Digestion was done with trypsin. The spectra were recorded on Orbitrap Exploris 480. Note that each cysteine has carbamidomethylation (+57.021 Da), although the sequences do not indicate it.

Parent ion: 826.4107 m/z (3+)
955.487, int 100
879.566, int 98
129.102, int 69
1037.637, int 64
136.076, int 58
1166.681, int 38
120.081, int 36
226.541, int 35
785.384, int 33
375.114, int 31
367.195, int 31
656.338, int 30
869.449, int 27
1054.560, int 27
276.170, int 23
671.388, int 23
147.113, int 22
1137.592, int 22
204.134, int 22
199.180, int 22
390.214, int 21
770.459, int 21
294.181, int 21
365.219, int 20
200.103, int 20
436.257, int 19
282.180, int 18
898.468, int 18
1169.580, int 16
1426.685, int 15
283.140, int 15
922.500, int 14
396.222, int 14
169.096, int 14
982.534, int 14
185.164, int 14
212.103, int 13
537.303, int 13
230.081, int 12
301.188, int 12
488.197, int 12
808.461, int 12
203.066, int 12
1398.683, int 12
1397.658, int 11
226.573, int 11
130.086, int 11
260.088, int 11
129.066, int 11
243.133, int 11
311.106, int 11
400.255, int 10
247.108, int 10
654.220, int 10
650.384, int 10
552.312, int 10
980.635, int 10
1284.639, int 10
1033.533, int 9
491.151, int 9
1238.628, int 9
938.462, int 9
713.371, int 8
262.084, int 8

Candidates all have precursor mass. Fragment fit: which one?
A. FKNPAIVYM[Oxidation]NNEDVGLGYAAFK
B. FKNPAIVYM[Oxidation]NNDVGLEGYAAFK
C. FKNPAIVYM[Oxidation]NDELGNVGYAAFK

Chosen: B (FKNPAIVYM[Oxidation]NNDVGLEGYAAFK). Matching the b and y ions to the spectrum gives 11 for A, 15 for B and 11 for C.

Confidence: 0.99
Labelled peaks:
- immonium F, 120.081
- y1-18, 129.102
- y1-17, 130.086
- immonium Y, 136.076
- y1, 147.113
- b2, 276.170
- PAI internal, 282.180
- NPA internal, 283.140
- y2, 294.181
- y3, 365.219
- b3, 390.214
- NPAI internal, 396.222
- y4, 436.257
- y6, 656.338
- b6, 671.388
- b7, 770.459
- y7, 785.384
- y8, 898.468
- y9-17, 938.462
- y9, 955.487
- y10, 1054.560
- y11, 1169.580
- y13, 1397.658
Looks chimeric with: GAAYTTVGNVM[Oxidation]NFSQNGTLGIYGK (3+), giving b2 129.066, b3 200.103, y2 204.134, y3 367.195, y5 537.303, y6 650.384, y8 808.461, y9 922.500, y11 1137.592